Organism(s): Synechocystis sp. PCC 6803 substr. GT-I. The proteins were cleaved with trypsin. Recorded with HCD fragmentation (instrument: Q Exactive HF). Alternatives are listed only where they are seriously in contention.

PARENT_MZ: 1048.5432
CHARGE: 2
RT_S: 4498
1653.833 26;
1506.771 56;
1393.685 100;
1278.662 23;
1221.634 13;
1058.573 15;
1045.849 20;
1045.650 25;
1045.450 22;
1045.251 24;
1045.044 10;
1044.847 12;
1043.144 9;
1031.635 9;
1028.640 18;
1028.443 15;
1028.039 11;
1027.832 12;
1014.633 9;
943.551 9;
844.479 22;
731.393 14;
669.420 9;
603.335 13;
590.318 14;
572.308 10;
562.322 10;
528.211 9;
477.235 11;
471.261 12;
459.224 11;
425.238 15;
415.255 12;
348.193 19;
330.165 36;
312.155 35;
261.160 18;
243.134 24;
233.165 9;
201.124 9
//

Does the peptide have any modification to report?
Yes, the peptide is modified: deamidation on N7.

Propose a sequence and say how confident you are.
* LESLFLN[Deamidated]GYDVLQDLVEK: 0.99

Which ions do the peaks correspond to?
- 201.12: SL internal
- 233.17: LF-CO internal
- 243.13: b2
- 261.16: LF internal
- 312.16: b3-H2O
- 330.17: b3
- 348.19: SLF internal
- 425.24: b4-H2O
- 477.24: ESLF internal
- 562.32: a5
- 572.31: b5-H2O
- 590.32: b5
- 603.34: y5
- 731.39: y6
- 844.48: y7
- 943.55: y8
- 1058.57: y9
- 1221.63: y10
- 1278.66: y11
- 1393.69: y12
- 1506.77: y13
- 1653.83: y14